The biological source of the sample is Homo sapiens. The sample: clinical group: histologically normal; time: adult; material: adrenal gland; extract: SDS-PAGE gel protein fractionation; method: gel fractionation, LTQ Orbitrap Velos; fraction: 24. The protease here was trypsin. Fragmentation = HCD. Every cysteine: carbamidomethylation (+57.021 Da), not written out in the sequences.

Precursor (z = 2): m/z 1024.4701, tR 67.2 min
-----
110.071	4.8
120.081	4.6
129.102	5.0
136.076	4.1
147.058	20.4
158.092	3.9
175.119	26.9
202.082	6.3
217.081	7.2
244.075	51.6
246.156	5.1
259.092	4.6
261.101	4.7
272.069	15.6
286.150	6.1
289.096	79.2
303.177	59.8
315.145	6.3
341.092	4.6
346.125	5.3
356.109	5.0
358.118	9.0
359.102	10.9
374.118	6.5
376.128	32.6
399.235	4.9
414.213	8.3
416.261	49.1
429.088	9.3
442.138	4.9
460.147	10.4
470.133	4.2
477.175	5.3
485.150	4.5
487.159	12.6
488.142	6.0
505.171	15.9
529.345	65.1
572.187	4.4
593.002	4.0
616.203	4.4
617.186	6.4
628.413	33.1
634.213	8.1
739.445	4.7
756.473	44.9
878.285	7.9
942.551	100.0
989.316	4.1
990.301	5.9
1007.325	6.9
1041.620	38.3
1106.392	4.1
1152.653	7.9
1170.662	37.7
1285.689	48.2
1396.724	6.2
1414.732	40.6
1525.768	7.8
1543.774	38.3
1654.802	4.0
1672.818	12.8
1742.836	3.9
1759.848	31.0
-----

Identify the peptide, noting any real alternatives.
(carb)-MNSEEEDEVWQVIIGAR (high)

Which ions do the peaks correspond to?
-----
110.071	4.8 ?
120.081	4.6 ?
129.102	5.0 ?
136.076	4.1 ?
147.058	20.4 a1
158.092	3.9 y1-NH3
175.119	26.9 y1
202.082	6.3 NS internal
217.081	7.2 SE internal
244.075	51.6 ?
246.156	5.1 y2
259.092	4.6 EE internal
261.101	4.7 a2
272.069	15.6 b2-NH3
286.150	6.1 y3-NH3
289.096	79.2 b2
303.177	59.8 y3
315.145	6.3 WQ internal
341.092	4.6 ?
346.125	5.3 SEE internal
356.109	5.0 EED-H2O internal
358.118	9.0 b3-H2O
359.102	10.9 b3-NH3
374.118	6.5 EED internal
376.128	32.6 b3
399.235	4.9 y4-NH3
414.213	8.3 VWQ internal
416.261	49.1 y4
429.088	9.3 ?
442.138	4.9 ?
460.147	10.4 ?
470.133	4.2 ?
477.175	5.3 a4
485.150	4.5 ?
487.159	12.6 b4-H2O
488.142	6.0 b4-NH3
505.171	15.9 b4
529.345	65.1 y5
572.187	4.4 ?
593.002	4.0 ?
616.203	4.4 b5-H2O
617.186	6.4 b5-NH3
628.413	33.1 y6
634.213	8.1 b5
739.445	4.7 y7-NH3
756.473	44.9 y7
878.285	7.9 b7
942.551	100.0 y8
989.316	4.1 b8-H2O
990.301	5.9 b8-NH3
1007.325	6.9 b8
1041.620	38.3 y9
1106.392	4.1 b9
1152.653	7.9 y10-H2O
1170.662	37.7 y10
1285.689	48.2 y11
1396.724	6.2 y12-H2O
1414.732	40.6 y12
1525.768	7.8 y13-H2O
1543.774	38.3 y13
1654.802	4.0 y14-H2O
1672.818	12.8 y14
1742.836	3.9 y15-NH3
1759.848	31.0 y15
-----

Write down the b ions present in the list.
b2, b3, b4, b5, b7, b8 and b9.

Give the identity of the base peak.
The m/z 942.551 peak is y8, meaning the last 8 residues (WQVIIGAR), charge 1+.